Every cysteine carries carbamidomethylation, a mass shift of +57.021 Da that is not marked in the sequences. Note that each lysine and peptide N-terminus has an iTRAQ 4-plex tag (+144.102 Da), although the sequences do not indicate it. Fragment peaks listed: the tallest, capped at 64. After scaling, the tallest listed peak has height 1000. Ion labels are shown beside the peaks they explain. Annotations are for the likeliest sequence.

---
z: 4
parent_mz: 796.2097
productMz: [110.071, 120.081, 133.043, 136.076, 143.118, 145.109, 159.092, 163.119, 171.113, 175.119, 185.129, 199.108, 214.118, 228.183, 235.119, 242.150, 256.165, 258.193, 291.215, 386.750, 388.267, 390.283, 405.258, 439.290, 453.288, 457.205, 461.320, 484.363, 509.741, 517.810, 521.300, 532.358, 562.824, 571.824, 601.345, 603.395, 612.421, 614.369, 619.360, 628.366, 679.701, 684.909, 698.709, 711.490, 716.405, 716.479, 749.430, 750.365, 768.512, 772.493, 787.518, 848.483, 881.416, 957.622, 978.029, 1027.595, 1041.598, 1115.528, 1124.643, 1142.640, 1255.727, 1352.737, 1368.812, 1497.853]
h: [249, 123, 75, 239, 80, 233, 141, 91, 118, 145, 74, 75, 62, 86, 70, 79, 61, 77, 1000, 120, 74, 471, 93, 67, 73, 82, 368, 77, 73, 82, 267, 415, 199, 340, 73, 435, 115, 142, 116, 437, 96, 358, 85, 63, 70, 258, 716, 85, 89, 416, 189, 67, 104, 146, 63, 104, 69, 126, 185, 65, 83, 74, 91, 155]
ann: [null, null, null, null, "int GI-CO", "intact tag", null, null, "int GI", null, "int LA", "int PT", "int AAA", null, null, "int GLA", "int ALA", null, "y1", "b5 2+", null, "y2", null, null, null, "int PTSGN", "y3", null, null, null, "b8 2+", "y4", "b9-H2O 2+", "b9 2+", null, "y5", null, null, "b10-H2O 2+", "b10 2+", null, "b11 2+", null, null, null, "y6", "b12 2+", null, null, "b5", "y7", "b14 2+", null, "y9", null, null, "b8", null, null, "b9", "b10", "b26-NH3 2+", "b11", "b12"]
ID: AGNLKPGDTIIEPTSGNTGIGLALAAAVK, very high, 99%
Modified residues: only the fixed ones | Molecular formula: C132[13C]9H241N36[15N]3O43 | Mass error: +0.4 ppm | Explained intensity: 70% | Bonds covered: 15 of 28 | Taxon: Mus musculus | Observed mass: 3180.810 Da | Order taken from the database: A1-K5, P6-D8, P13-T14, S15-I20, G21-L22

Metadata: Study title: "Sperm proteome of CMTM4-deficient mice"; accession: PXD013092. Source species: Mus musculus. Sample conditions: material: sperm; itraq mix: Cmtm4 knockout and wild type. Enzymatic digestion was performed using trypsin. Mass spectrometer: Q Exactive.